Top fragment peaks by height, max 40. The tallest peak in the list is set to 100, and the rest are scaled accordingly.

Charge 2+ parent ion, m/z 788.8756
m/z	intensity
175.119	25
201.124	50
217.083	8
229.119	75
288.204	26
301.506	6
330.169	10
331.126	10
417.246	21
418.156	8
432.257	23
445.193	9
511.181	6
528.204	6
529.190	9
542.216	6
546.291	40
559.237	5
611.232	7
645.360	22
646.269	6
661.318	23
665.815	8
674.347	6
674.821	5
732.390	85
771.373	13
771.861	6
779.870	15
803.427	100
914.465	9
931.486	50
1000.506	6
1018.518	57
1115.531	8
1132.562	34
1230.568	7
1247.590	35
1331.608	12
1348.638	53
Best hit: VETDNSQASVEELR [almost certain, 99%]
Molecular formula: C63H105N19O28
Monoisotopic mass: 1575.7376 Da
Error: -0.6 ppm
Bonds covered: 12 of 13
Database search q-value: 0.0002
Annotation:
175.119	25	y1
201.124	50	a2
217.083	8	TD internal
229.119	75	b2
288.204	26	y2
301.506	6	?
330.169	10	b3
331.126	10	TDN internal
417.246	21	y3
418.156	8	TDNS internal
432.257	23	?
445.193	9	b4
511.181	6	?
528.204	6	?
529.190	9	?
542.216	6	b5-NH3
546.291	40	y4
559.237	5	b5
611.232	7	?
645.360	22	y5
646.269	6	b6
661.318	23	?
665.815	8	y12-H2O++
674.347	6	?
674.821	5	y12++
732.390	85	y6
771.373	13	?
771.861	6	?
779.870	15	precursor-H2O++
803.427	100	y7
914.465	9	y8-NH3
931.486	50	y8
1000.506	6	y9-H2O
1018.518	57	y9
1115.531	8	y10-NH3
1132.562	34	y10
1230.568	7	y11-NH3
1247.590	35	y11
1331.608	12	y12-NH3
1348.638	53	y12

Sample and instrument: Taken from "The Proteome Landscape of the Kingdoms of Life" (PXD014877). Sample details: organism: Gallus gallus; fraction: high-pH fraction 7. Digest: trypsin. Fragmentation: HCD; instrument: Q Exactive.